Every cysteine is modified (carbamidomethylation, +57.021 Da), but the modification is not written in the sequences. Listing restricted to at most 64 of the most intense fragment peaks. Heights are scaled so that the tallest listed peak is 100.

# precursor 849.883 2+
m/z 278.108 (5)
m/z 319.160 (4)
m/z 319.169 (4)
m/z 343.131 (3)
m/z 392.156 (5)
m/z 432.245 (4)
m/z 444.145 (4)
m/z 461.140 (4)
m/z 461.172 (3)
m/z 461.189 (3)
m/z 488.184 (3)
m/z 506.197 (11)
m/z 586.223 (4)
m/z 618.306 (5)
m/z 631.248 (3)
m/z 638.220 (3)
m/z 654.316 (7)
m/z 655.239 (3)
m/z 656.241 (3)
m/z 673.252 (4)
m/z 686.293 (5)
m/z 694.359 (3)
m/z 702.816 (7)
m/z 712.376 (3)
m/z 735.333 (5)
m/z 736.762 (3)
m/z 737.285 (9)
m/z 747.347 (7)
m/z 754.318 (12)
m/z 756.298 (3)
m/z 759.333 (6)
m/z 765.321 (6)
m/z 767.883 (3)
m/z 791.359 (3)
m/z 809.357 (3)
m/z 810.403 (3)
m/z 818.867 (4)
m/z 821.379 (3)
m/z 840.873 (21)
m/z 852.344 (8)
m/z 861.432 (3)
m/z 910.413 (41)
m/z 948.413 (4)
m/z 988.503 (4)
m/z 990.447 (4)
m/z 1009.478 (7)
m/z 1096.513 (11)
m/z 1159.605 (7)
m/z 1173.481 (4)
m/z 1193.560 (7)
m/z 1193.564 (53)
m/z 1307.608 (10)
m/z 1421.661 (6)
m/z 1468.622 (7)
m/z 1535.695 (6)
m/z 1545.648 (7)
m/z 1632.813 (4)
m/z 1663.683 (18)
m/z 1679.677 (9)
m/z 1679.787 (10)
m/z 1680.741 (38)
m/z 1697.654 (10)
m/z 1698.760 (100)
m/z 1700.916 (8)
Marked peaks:
b2	278.108
y3	319.160
b3	392.156
y4	432.245
b4-18	488.184
b4	506.197
b5-17	586.223
y6	618.306
y12(2+)	654.316
b6-17	673.252
y13-17(2+)	702.816
y7	747.347
precursor-18(2+)	840.873
y8	910.413
y9	1009.478
y10	1096.513
y11	1193.564
y12	1307.608
y13	1421.661
y14	1535.695
precursor	1698.760
Sequence: YNNNPSVYEDALDGK 99%
Modified residues: none
Formula: C73H107N19O28
Matched intensity: 55%
Bonds covered: 11 of 14
Order taken from the database: D10-A11, D13-K15

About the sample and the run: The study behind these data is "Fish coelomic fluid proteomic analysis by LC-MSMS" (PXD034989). The study characterises the proteome of rainbow trout coelomic fluid and looks for proteins that explain why salmonid eggs stay viable after ovulation. Coelomic fluid from three salmonid species was compared with ovarian fluid from non-salmonid fishes. Rainbow trout coelomic fluid was also fractionated by gel filtration and anion exchange, and the fractions that preserved egg viability were analysed. Digest: trypsin. Spectra from timsTOF Pro.